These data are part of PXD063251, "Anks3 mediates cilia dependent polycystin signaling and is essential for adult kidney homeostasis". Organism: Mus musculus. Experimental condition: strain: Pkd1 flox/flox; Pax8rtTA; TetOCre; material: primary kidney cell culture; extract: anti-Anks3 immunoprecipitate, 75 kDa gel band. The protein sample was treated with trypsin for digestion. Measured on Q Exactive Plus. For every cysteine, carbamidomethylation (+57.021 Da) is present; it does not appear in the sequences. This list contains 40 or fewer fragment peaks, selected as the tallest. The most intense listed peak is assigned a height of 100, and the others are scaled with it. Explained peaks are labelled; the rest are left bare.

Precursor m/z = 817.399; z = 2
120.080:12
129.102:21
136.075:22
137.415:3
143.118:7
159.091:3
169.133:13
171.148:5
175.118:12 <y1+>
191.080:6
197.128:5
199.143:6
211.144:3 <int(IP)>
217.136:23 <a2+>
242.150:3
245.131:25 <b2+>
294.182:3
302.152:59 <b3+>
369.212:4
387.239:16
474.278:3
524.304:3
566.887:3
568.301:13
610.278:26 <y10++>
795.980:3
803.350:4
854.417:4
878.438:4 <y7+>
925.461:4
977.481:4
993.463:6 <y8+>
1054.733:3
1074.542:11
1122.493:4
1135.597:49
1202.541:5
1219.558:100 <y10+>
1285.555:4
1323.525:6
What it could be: {"IMGIPEDEQM[+31.9898]GLLR": "very likely"}
Modifications: dioxidation on M10 | Bond coverage: 6 of 13 | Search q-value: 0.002 | Source protein: Myosin-9 (Myh9, Q8VDD5) | Position in protein: 328-341 | Species: Mus musculus